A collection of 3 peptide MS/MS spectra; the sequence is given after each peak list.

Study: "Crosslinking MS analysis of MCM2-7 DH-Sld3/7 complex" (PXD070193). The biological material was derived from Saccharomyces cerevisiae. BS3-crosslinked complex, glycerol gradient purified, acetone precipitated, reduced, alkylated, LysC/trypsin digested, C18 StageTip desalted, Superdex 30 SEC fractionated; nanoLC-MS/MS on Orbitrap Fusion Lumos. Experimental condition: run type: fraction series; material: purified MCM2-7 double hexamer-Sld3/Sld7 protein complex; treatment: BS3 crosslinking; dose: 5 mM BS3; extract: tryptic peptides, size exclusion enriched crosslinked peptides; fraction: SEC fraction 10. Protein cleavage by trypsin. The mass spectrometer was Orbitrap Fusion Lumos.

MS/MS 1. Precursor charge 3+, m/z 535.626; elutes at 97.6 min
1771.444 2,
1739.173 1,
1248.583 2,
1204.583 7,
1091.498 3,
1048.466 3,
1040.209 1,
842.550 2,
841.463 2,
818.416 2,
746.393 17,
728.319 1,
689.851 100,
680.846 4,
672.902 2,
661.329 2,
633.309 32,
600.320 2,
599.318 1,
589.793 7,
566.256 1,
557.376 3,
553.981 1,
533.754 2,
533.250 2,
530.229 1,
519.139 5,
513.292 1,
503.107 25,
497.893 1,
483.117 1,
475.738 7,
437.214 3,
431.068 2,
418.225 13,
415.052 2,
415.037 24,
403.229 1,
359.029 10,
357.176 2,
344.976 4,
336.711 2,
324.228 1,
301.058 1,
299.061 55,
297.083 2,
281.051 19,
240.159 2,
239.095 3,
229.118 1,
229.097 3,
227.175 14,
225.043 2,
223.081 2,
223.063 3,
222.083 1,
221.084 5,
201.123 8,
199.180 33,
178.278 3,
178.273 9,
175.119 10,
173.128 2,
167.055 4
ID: IIISLDDLREFDR
Probability correct: 0.99
Runners-up: none close
Theoretical neutral mass: 1603.8570 Da; Backbone bonds with an ion: 10 of 12; Protein's organism: Saccharomyces cerevisiae
Fragment assignments: 173.13 [int(IS-CO)], 175.12 [y1+], 199.18 [a2+], 201.12 [int(IS)], 227.18 [b2+], 229.12 [int(LD)], 418.23 [y6++], 437.21 [y3+], 475.74 [y7++], 533.25 [y8++], 533.75 [y8++ 13C], 566.26 [y4+], 589.79 [y9++], 633.31 [y10++], 680.85 [y11-H2O++], 689.85 [y11++], 746.39 [y12++], 818.42 [y6-NH3+], 1048.47 [y8-NH3+], 1248.58 [y10-NH3+]

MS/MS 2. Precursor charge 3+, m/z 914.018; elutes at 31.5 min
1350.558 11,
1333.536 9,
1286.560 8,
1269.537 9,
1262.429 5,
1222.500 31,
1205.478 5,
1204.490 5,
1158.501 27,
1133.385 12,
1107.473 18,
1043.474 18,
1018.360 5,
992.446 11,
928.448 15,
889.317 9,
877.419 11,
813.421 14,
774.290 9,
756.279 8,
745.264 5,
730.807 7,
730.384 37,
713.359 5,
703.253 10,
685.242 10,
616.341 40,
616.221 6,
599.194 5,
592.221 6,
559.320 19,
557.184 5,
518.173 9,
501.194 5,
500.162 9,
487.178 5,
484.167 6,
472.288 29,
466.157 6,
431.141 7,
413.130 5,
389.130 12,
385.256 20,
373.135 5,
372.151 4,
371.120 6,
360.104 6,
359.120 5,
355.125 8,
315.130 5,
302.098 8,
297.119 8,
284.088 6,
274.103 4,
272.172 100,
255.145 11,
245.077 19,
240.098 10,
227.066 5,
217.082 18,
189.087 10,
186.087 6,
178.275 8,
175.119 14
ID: SEGDEGQADEDEQQDDDM[Oxidation]NGSSLPR
Probability correct: 0.99
Runners-up: none close
Theoretical neutral mass: 2739.0322 Da; Backbone bonds with an ion: 22 of 24; Protein's organism: Saccharomyces cerevisiae
Fragment assignments: 175.12 [y1+], 186.09 [int(GQ)], 189.09 [a2+], 217.08 [b2+], 227.07 [int(DE-H2O)], 245.08 [int(DE)], 255.15 [y2-NH3+], 272.17 [y2+], 274.10 [b3+], 284.09 [int(EGD-H2O)], 297.12 [int(EGQ-H2O)], 302.10 [int(EGD)], 315.13 [int(EGQ)], 355.13 [int(DEQ-H2O)], 359.12 [int(QDD)], 360.10 [int(DED)], 371.12 [b4-H2O+], 372.15 [int(QQD)], 373.14 [int(DEQ)], 385.26 [y3+], 389.13 [b4+], 431.14 [int(EGDE)], 472.29 [y4+], 487.18 [int(QQDD)], 500.16 [b5-H2O+], 501.19 [int(DEQQ)], 518.17 [b5+], 557.18 [b6-H2O+], 559.32 [y5+], 616.34 [y6+], 685.24 [b7-H2O+], 703.25 [b7+], 713.36 [y7-NH3+], 730.38 [y7+], 730.81 [y13-H2O++], 756.28 [b8-H2O+], 774.29 [b8+], 813.42 [y8-CH4SO+], 877.42 [y8+], 889.32 [b9+], 928.45 [y9-CH4SO+], 992.45 [y9+], 1018.36 [b10+], 1043.47 [y10-CH4SO+], 1107.47 [y10+], 1133.39 [b11+], 1158.50 [y11-CH4SO+], 1204.49 [y11-H2O+], 1205.48 [y11-NH3+], 1222.50 [y11+], 1262.43 [b12+], 1286.56 [y12-CH4SO+], 1333.54 [y12-NH3+], 1350.56 [y12+]

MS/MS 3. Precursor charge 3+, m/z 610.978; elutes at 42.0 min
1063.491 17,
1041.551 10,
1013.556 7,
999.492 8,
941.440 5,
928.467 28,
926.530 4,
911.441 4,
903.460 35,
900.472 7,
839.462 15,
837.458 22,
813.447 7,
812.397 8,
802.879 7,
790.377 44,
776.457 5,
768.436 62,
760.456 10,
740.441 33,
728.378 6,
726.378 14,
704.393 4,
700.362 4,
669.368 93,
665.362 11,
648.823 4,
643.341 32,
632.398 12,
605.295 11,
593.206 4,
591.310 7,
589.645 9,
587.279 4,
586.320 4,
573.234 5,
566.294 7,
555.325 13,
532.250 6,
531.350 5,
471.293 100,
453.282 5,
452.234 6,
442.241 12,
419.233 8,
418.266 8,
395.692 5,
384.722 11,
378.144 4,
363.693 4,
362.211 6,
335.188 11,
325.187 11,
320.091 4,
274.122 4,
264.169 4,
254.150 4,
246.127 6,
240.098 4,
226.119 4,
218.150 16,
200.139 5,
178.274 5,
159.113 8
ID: IRGDINVC[Carbamidomethyl]LM[Oxidation]GDPGVAK
Probability correct: 0.99
Runners-up: none close
Theoretical neutral mass: 1829.9128 Da; Backbone bonds with an ion: 11 of 16; Protein's organism: Saccharomyces cerevisiae
Fragment assignments: 159.11 [y3++], 200.14 [y2-H2O+], 218.15 [y2+], 246.13 [int(C[Carbamidomethyl]L-CO)], 254.15 [int(PGV)], 274.12 [int(C[Carbamidomethyl]L)], 320.09 [int(M[Oxidation]GD)], 325.19 [int(PGVA)], 335.19 [b6++], 363.69 [y8-CH4SO++], 384.72 [b7++], 395.69 [y8++], 442.24 [b4+], 452.23 [y9++], 471.29 [y5+], 532.25 [y10++], 555.33 [b5+], 586.32 [y6+], 589.65 [prec-CH4SO+++], 643.34 [y7+], 669.37 [b6+], 726.38 [y8-CH4SO+], 740.44 [a7+], 768.44 [b7+], 790.38 [y8+], 839.46 [y9-CH4SO+], 900.47 [a8+], 903.46 [y9+], 911.44 [b8-NH3+], 928.47 [b8+], 999.49 [y10-CH4SO+], 1013.56 [a9+], 1041.55 [b9+], 1063.49 [y10+]